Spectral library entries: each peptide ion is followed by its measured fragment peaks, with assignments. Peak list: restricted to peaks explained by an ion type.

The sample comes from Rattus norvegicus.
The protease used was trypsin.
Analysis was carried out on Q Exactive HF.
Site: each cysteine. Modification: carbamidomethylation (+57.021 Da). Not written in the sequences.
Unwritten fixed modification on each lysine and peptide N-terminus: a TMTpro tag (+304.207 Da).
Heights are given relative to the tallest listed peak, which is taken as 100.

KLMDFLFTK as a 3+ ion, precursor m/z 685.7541
x 1096.668 intensity 100 id b4
x 451.320 intensity 91 id y1
x 1243.737 intensity 64 id b5
x 1356.822 intensity 55 id b6
x 699.436 intensity 49 id y3
x 120.081 intensity 48 id Imm-F
x 552.367 intensity 45 id y2
x 305.215 intensity 33 id intact tag
x 959.589 intensity 32 id y5
x 1503.890 intensity 22 id b7
x 812.521 intensity 20 id y4
x 981.640 intensity 15 id b3
x 1215.741 intensity 15 id a5
x 1328.828 intensity 15 id a6
x 1318.742 intensity 14 id y8
x 1074.617 intensity 13 id y6
Conf.: 99%

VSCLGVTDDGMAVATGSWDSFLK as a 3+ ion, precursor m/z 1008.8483
x 920.519 intensity 100 id b6
x 1308.643 intensity 89 id b10
x 821.451 intensity 56 id b5
x 451.320 intensity 47 id y1
x 564.404 intensity 41 id y2
x 1021.567 intensity 35 id b7
x 798.504 intensity 33 id y4
x 764.429 intensity 33 id b4
x 1510.721 intensity 30 id b12
x 913.532 intensity 29 id y5
x 1243.666 intensity 24 id y8
x 1439.684 intensity 24 id b11
x 711.473 intensity 20 id y3
x 1415.750 intensity 19 id y10
x 1290.633 intensity 18 id b10-H2O
x 1344.714 intensity 18 id y9
x 389.130 intensity 17 id internal-TDDG
x 1251.621 intensity 16 id b9
x 1099.612 intensity 16 id y6
x 651.346 intensity 13 id b3
x 404.283 intensity 13 id b1
x 1609.790 intensity 13 id b13
x 1136.595 intensity 12 id b8
x 1186.646 intensity 11 id y7
x 1492.711 intensity 9 id b12-H2O
x 892.524 intensity 8 id a6
x 159.092 intensity 7 id Imm-W
x 1003.555 intensity 7 id b7-H2O
x 332.109 intensity 6 id internal-TDD
x 1397.740 intensity 6 id y10-H2O
x 1514.817 intensity 5 id y11
x 1421.673 intensity 5 id b11-H2O
x 1680.830 intensity 5 id b14
x 120.081 intensity 4 id Imm-F
x 305.214 intensity 4 id intact tag
x 1233.612 intensity 4 id b9-H2O
x 491.315 intensity 4 id b2
x 171.113 intensity 4 id internal-LG
x 1411.687 intensity 4 id a11
x 1225.657 intensity 3 id y8-H2O
x 1585.858 intensity 3 id y12
x 217.082 intensity 3 id internal-TD
x 736.435 intensity 3 id a4
Conf.: 99%

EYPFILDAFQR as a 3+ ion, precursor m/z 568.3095
x 597.321 intensity 100 id b2
x 841.442 intensity 56 id b4
x 749.394 intensity 51 id y6
x 636.310 intensity 43 id y5
x 521.283 intensity 39 id y4
x 434.257 intensity 34 id b1
x 862.478 intensity 23 id y7
x 813.447 intensity 22 id a4
x 120.081 intensity 19 id Imm-F
x 136.076 intensity 12 id Imm-Y
x 175.119 intensity 11 id y1
x 694.373 intensity 10 id b3
x 1009.547 intensity 8 id y8
x 954.526 intensity 7 id b5
x 450.246 intensity 7 id y3
x 286.151 intensity 7 id y2-NH3
x 305.215 intensity 5 id intact tag
x 229.118 intensity 4 id internal-LD
x 406.263 intensity 4 id a1
x 217.134 intensity 3 id internal-PF-CO
x 300.156 intensity 3 id internal-LDA
x 926.532 intensity 3 id a5
x 276.135 intensity 3 id internal-FQ
x 303.178 intensity 3 id y2
x 619.282 intensity 3 id y5-NH3
x 245.129 intensity 3 id internal-PF
x 433.219 intensity 2 id y3-NH3
x 158.092 intensity 2 id y1-NH3
x 732.367 intensity 2 id y6-NH3
x 504.257 intensity 2 id y4-NH3
x 201.123 intensity 2 id internal-LD-CO
Conf.: 99%